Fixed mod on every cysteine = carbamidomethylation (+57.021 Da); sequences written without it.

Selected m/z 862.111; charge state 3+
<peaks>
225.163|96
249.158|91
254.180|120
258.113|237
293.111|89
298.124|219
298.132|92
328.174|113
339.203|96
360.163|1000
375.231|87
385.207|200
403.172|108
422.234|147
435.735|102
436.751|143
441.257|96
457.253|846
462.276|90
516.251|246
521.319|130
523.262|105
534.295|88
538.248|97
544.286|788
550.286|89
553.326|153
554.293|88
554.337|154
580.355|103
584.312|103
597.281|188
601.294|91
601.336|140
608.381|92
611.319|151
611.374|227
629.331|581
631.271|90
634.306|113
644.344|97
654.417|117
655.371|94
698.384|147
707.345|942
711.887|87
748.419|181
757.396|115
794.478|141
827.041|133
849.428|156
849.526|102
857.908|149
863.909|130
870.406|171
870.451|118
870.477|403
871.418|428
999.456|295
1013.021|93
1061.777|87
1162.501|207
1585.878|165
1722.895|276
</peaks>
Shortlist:
#1 MLN[Deamidated]VGLLQPAAVTIYEYYSPNAR (confidence 85%)
Calculated mass: 2583.3043 Da
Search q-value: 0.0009
Observed mass: 2583.311 Da
Ion assignments:
457.253: y4+
544.286: y5+
707.345: y6+
870.406: y7+
999.456: y8+
1162.501: y9+
360.163: b3+
516.251: b5+
629.331: b6+
870.477: b8+
1585.878: b15+
849.428: y15-NH3++
611.319: b6-H2O+
601.336: a6+
339.203: internal-LQP
385.207: internal-LN[Deamidated]VG

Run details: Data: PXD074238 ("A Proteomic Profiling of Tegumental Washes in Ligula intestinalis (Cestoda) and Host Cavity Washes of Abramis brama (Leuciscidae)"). Recorded for this sample: extract: PBS wash with protease inhibitors. Enzyme used for proteolysis: trypsin. Source instrument: timsTOF Pro.